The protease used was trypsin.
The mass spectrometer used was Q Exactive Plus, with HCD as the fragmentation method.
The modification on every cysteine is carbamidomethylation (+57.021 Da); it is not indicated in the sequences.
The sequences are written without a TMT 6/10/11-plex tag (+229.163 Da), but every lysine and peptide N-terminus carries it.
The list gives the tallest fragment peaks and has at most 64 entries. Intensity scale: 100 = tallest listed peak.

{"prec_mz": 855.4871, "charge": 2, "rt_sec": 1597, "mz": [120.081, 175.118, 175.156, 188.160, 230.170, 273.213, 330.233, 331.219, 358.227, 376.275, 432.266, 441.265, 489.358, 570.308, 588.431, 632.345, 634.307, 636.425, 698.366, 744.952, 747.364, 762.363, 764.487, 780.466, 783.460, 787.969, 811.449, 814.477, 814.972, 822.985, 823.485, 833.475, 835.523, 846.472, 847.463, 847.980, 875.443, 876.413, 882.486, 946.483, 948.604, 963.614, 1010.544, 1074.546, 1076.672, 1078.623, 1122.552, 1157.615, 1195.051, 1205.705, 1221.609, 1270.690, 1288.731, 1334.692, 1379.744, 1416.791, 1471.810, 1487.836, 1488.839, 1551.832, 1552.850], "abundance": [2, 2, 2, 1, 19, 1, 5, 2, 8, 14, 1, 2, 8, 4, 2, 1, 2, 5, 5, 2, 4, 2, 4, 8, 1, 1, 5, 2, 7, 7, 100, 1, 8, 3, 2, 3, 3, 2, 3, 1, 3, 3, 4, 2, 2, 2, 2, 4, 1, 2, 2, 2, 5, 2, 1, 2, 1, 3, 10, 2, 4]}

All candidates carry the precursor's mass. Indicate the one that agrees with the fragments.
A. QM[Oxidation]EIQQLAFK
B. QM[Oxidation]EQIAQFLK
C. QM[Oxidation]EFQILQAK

Answer: B
b and y ions that find a matching peak: 8 for A, 16 for B and 6 for C.

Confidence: 0.99
Peak labels: 376.275 -> y1 | 489.358 -> y2 | 636.425 -> y3 | 764.487 -> y4 | 835.523 -> y5 | 948.604 -> y6 | 1076.672 -> y7 | 1205.705 -> y8 | 358.227 -> b1 | 634.307 -> b3 | 762.363 -> b4 | 875.443 -> b5 | 946.483 -> b6 | 1074.546 -> b7 | 1221.609 -> b8 | 1334.692 -> b9 | 441.265 -> b2-CH4SO | 570.308 -> b3-CH4SO | 698.366 -> b4-CH4SO | 811.449 -> b5-CH4SO | 882.486 -> b6-CH4SO | 1010.544 -> b7-CH4SO | 1157.615 -> b8-CH4SO | 1270.690 -> b9-CH4SO | 330.233 -> a1 | 823.485 -> parent-CH4SO^2 | 846.472 -> parent-H2O^2 | 120.081 -> immonium F | 230.170 -> intact tag